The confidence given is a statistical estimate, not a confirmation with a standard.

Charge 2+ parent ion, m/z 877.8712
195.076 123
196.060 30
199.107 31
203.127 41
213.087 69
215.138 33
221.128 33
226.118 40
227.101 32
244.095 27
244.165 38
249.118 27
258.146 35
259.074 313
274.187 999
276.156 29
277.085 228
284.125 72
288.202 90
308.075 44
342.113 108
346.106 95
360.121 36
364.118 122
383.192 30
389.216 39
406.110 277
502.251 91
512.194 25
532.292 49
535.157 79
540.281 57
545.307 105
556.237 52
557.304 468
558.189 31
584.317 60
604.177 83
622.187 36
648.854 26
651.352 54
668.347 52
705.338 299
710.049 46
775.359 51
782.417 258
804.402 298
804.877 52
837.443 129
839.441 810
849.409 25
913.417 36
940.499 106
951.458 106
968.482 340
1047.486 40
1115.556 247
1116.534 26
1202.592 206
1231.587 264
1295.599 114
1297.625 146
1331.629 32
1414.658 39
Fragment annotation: 213.087 is b2-CH4SO, 226.118 is internal PQ, 259.074 is b2-H2O, 274.187 is y2, 277.085 is b2, 284.125 is internal EGP, 346.106 is internal M[Oxidation]ES-H2O, 360.121 is b3-CH4SO, 364.118 is internal M[Oxidation]ES, 383.192 is internal PADV, 389.216 is y3, 406.110 is b3-H2O, 535.157 is b4-H2O, 540.281 is y5-NH3, 557.304 is y5, 622.187 is b5-H2O, 668.347 is y6-NH3, 782.417 is y7, 839.441 is y8, 951.458 is y9-NH3, 968.482 is y9, 1115.556 is y10, 1202.592 is y11, 1331.629 is y12, 1414.658 is y13-CH4SO
Ranking:
* EM[Oxidation]M[Oxidation]ESFEGPQPADVR [99%]
Mods: oxidation on M2 and oxidation on M3; Formula: C72H111N19O28S2; Precursor error: -0.5 ppm; Matched intensity: 63%; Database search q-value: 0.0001; Protein: RNA-binding protein 5 (RBM5, P52756); Protein positions: 116-130; Organism: Homo sapiens; Order not shown by the fragments: E1-M2, P9-Q10, P11-A12, V14-R15

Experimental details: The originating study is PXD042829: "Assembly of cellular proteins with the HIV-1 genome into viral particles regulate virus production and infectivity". organism=Homo sapiens. Sample details: strain: SupT1; material: Flag immunoprecipitate from cell lysate. Protease: trypsin. Tandem mass spectra were obtained on Q Exactive. The software merged each recognised isotope cluster into one peak at charge 1.